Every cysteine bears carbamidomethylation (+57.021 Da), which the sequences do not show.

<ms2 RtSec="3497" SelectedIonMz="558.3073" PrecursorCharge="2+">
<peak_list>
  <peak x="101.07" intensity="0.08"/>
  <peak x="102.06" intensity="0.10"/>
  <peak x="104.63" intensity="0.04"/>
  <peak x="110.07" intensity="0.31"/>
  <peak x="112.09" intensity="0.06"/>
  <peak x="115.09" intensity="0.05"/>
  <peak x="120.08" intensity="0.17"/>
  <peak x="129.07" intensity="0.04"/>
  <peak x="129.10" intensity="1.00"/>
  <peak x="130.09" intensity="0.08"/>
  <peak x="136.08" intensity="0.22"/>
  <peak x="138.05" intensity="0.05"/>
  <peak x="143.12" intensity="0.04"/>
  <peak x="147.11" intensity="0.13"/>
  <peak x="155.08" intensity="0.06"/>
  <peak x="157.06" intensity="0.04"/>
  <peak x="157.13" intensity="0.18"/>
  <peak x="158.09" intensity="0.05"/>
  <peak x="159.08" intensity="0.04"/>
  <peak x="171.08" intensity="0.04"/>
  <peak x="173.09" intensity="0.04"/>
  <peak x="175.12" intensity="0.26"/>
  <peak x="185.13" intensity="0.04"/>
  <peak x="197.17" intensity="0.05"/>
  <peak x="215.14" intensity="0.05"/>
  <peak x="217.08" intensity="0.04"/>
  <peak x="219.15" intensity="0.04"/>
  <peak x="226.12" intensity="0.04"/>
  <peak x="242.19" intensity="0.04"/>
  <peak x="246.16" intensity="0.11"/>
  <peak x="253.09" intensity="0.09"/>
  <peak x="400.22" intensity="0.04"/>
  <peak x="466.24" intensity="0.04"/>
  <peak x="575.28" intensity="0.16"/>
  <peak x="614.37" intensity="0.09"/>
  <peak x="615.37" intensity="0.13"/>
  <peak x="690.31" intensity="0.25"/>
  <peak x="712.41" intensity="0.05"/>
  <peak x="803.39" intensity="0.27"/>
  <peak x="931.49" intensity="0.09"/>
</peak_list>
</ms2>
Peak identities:
- imm. E, 102.06
- imm. R-NH3, 112.09
- a2, 157.13
- y1-NH3, 158.09
- y1, 175.12
- b2, 185.13
- y2, 246.16
- y8++, 466.24
- y5, 575.28
- y6, 690.31
- y7, 803.39
- y8, 931.49
Putative IDs:
* ALKIDAEEAR - secure, 99%
Mods: none; Precursor mass error: +1.6 ppm; Share of listed intensity explained: 34%; Bonds covered: 6 of 9; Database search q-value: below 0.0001; From protein: Aspartate--tRNA(Asp/Asn) ligase (aspS, Q7WR42); Position in protein: 509-518; Species: Bordetella bronchiseptica; Order not fixed by the main ion series: A1-L2, A6-E8

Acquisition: Sample organism: Bordetella bronchiseptica. The protease used was trypsin. Data acquired on Q Exactive.